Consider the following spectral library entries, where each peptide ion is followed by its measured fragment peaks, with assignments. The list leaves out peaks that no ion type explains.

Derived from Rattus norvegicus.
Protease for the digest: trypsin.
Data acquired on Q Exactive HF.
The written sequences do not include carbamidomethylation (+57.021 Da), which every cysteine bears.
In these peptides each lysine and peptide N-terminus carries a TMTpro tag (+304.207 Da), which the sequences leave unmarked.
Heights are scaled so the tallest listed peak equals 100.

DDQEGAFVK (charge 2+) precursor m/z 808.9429
peak 120.081 / 3 = imm(F), peak 305.214 / 11 = whole tag, peak 420.241 / 8 = b1, peak 451.320 / 27 = y1, peak 535.268 / 18 = b2, peak 550.388 / 9 = y2, peak 663.327 / 7 = b3, peak 697.457 / 12 = y3, peak 764.374 / 4 = a4, peak 768.494 / 3 = y4,
peak 792.367 / 12 = b4, peak 799.937 / 4 = prec-18^2+, peak 825.514 / 13 = y5, peak 849.390 / 9 = b5, peak 892.433 / 6 = a6, peak 920.427 / 20 = b6, peak 954.554 / 6 = y6, peak 1039.502 / 6 = a7, peak 1065.591 / 3 = y7-17, peak 1067.496 / 22 = b7,
peak 1082.617 / 7 = y7, peak 1138.571 / 3 = a8, peak 1166.565 / 17 = b8, peak 1197.642 / 7 = y8, peak 1616.878 / 100 = prec
Confidence: 99%

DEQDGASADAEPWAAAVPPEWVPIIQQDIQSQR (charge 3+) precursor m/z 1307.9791
peak 324.155 / 4 = internal PPE, peak 355.176 / 19 = internal PWA, peak 413.183 / 3 = internal EPW, peak 420.241 / 4 = b1, peak 426.213 / 14 = internal PWAA, peak 497.251 / 11 = internal PWAAA, peak 510.236 / 11 = internal PPEW, peak 596.319 / 4 = internal PWAAAV, peak 609.303 / 22 = internal PPEWV, peak 631.351 / 7 = y5,
peak 677.342 / 4 = b3, peak 746.379 / 2 = y6, peak 792.369 / 11 = b4, peak 849.390 / 4 = b5, peak 920.424 / 17 = b6, peak 989.448 / 4 = b7-18, peak 1002.496 / 7 = y8, peak 1007.460 / 7 = b7, peak 1060.486 / 6 = b8-18, peak 1078.496 / 9 = b8,
peak 1115.580 / 6 = y9, peak 1193.523 / 19 = b9, peak 1264.561 / 20 = b10, peak 1325.716 / 4 = y11, peak 1365.609 / 5 = a11, peak 1375.592 / 10 = b11-18, peak 1393.603 / 100 = b11, peak 1490.655 / 4 = b12, peak 1676.734 / 7 = b13, peak 1916.994 / 6 = y16-17
Confidence: 99%

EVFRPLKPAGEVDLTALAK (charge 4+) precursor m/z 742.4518
peak 120.081 / 7 = imm(F), peak 157.134 / 3 = internal AL-28, peak 185.128 / 2 = internal AL, peak 305.214 / 2 = whole tag, peak 434.257 / 2 = b1, peak 451.320 / 23 = y1, peak 522.357 / 40 = y2, peak 635.441 / 20 = y3, peak 706.479 / 15 = y4, peak 739.971 / 2 = b7^2+,
peak 807.526 / 9 = y5, peak 836.493 / 2 = b4, peak 920.609 / 3 = y6, peak 1461.908 / 4 = b7-17, peak 1805.096 / 2 = a11, peak 1833.088 / 12 = b11, peak 1932.157 / 6 = b12, peak 2030.154 / 3 = b13-17, peak 2047.184 / 100 = b13, peak 2132.272 / 3 = a14,
peak 2160.267 / 39 = b14, peak 2233.321 / 8 = a15, peak 2243.305 / 41 = b15-18, peak 2261.316 / 52 = b15, peak 2304.356 / 5 = a16, peak 2314.342 / 22 = b16-18, peak 2332.352 / 36 = b16, peak 2445.436 / 7 = b17
Confidence: 99%